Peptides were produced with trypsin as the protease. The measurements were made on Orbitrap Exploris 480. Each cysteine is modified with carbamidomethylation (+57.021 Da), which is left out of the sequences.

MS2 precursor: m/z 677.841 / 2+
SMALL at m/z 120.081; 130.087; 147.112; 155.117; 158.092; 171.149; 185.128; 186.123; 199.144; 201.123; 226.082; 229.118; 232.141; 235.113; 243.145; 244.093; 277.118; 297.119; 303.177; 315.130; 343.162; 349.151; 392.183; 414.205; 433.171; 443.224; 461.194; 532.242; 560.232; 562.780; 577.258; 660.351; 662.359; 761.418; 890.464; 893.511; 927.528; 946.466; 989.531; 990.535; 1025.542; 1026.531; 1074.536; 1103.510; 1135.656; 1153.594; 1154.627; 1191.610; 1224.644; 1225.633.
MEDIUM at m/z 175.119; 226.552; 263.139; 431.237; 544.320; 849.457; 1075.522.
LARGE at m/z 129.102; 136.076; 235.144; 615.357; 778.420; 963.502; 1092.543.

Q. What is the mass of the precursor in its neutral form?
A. 1353.667 Da; that is (m/z − 1.00728) times 2.

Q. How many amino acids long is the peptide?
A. 12 residues long.

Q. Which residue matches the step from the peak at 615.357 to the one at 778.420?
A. Subtraction gives 163.063, which matches the residue mass of tyrosine (Y) (163.063).

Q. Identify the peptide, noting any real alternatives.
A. YVENAYAIQAGR
Confidence in the match: 0.99
Also possible: nothing close

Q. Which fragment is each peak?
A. 175.119 y1+ +R | 232.141 y2+ +G | 303.177 y3+ +A | 431.237 y4+ +Q | 544.320 y5+ +I | 615.357 y6+ +A | 778.420 y7+ +Y | 849.457 y8+ +A | 963.502 y9+ +N | 1092.543 y10+ +E | 1191.610 y11+ +V | 263.139 b2+ +YV | 392.183 b3+ +E | 577.258 b5+ +NA | 158.092 y1-NH3+ | 946.466 y9-NH3+ | 1074.536 y10-H2O+ | 1075.522 y10-NH3+ | 560.232 b5-NH3+ | 235.144 a2+ | 185.128 internal-AI | 201.123 internal-VE-CO | 226.082 internal-EN-H2O | 229.118 internal-VE | 244.093 internal-EN | 297.119 internal-ENA-H2O | 315.130 internal-ENA | 343.162 internal-VEN | 349.151 internal-NAY | 136.076 immonium Y

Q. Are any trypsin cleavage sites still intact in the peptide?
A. It has none.

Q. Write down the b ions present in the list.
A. b2, b3 and b5.

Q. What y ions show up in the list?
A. y1, y2, y3, y4, y5, y6, y7, y8, y9, y10 and y11.

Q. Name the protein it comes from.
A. Ribonuclease Y (rny, H9UDW2), residues 454 to 465.